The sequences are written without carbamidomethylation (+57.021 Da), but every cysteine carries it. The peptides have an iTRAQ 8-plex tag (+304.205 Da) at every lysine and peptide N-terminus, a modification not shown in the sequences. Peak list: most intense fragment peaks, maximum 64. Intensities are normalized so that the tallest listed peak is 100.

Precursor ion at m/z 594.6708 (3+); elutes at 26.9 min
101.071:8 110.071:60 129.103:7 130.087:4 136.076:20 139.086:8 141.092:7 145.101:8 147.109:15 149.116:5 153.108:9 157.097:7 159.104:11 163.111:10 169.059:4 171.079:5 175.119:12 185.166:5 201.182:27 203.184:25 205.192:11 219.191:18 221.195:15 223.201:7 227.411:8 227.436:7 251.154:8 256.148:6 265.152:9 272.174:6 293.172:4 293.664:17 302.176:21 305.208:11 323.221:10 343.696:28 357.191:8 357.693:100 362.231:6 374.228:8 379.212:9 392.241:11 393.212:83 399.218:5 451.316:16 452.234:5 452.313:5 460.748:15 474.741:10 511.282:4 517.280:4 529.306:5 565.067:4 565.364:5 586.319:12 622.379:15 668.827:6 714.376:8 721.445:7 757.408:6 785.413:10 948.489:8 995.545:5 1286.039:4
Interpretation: SHGQAYLVGNK, 0.99
Calculated mass: 1781.0045 Da
Explained intensity: 53%
Backbone bonds with an ion: 10 of 10
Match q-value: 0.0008
Stretches of unproven order: none
Interpreted peaks: 451.316: y_1 +K, 565.364: y_2 +N, 622.379: y_3 +G, 721.445: y_4 +V, 392.241: b_1 +S, 529.306: b_2 +H, 265.152: b_2^2, 586.319: b_3 +G, 293.664: b_3^2, 714.376: b_4 +Q, 357.693: b_4^2, 785.413: b_5 +A, 393.212: b_5^2, 948.489: b_6 +Y, 474.741: b_6^2, 511.282: b_2-H2O, 256.148: b_2-H2O^2, 129.103: int VG-CO, 157.097: int VG, 101.071: imm(Q), 110.071: imm(H), 136.076: imm(Y), 305.208: intact tag

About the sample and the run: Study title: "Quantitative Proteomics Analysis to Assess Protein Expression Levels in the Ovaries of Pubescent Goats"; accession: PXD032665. Material from Capra hircus was analysed. Experimental condition: strain: Anhui white goat; material: ovary; itraq mix: prepubertal and pubertal ovaries. Digestion enzyme: trypsin. The data come from Q Exactive HF.